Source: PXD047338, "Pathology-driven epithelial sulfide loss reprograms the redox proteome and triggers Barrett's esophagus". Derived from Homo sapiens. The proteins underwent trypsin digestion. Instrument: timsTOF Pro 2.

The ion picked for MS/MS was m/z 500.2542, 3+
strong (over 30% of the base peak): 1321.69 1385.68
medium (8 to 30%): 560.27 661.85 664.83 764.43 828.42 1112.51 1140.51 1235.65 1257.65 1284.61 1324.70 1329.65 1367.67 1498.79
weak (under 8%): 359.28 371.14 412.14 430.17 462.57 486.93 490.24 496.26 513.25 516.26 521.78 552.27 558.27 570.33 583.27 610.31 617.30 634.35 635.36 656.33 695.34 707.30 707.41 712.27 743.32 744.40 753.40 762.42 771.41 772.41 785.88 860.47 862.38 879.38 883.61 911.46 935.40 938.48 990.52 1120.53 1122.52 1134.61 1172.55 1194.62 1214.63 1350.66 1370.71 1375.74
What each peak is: y(5)+ = 634.35 | y(6)+ +H = 771.41 | y(7)+ +G = 828.42 | y(11)++ = 664.83 | y(12)+ +G = 1385.68 | b(10)+ = 1140.51 | y(7)-CH4SO+ = 764.43 | y(11)-NH3++ = 656.33 | y(12)-H2O+ = 1367.67 | b(10)-H2O+ = 1122.52 | a(10)+ = 1112.51
Peptide: LGEENKGHQM(ox)LVK (95%)
PTMs: oxidation on M10; Elemental formula: C63H107N19O21S; Calculated monoisotopic mass: 1497.7610 Da; Precursor error: -13.5 ppm; Share of listed intensity explained: 37%; Cleavages seen: 6 of 12; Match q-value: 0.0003; From protein: Calcium homeostasis endoplasmic reticulum protein (CHERP, Q8IWX8); Position in protein: 839-851; Species: Homo sapiens; Order not fixed by the main ion series: E3-K6, Q9-M10, L11-K13